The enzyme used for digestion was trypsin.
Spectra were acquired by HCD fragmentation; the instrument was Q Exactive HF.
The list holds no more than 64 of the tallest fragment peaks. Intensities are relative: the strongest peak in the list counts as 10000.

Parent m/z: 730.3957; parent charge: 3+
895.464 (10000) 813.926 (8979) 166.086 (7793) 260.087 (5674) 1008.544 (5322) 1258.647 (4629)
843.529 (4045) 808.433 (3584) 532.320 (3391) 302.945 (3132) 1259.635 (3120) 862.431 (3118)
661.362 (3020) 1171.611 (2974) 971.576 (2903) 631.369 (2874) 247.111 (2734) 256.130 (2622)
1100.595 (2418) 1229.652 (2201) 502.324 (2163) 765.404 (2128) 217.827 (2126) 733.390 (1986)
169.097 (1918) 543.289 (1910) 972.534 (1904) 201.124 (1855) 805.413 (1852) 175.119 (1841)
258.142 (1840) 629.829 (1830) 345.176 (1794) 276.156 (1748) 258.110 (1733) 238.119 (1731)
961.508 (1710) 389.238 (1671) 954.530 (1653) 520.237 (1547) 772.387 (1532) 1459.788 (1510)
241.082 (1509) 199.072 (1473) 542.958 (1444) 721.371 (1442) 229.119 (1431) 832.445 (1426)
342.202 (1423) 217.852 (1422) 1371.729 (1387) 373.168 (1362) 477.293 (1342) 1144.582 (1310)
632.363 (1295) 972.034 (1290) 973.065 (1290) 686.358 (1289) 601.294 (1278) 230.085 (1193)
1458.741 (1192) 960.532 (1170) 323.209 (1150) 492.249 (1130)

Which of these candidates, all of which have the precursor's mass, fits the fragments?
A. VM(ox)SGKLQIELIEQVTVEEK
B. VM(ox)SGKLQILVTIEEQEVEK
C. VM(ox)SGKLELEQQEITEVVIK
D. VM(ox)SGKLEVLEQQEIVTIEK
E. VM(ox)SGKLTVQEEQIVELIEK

Best fit: E
Matched b and y ions: 4 for A, 3 for B, 3 for C, 4 for D and 12 for E.

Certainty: 0.99
Fragment matches: 843.53 y7, 971.58 y8, 631.37 y5, 247.11 b2, 1229.65 y10, 502.32 y4, 733.39 b7, 972.53 y17++ iso1, 258.14 y2-H2O, 276.16 y2, 389.24 y3, 721.37 b13-H2O++, 832.45 b8, 342.20 int(IVE), 477.29 y8-H2O++, 972.03 y17++, 601.29 b11-NH3++, 960.53 b9
Probably mixed in: SGDIFKVDVGGSEPASLSYLSFEGATKR (4+), giving 175.12 y1, 260.09 b3, 520.24 b5, 532.32 y5, 661.36 y6, 808.43 y7, 862.43 b8, 895.46 y8, 1008.54 y9, 1171.61 y10, 1258.65 y11, 1371.73 y12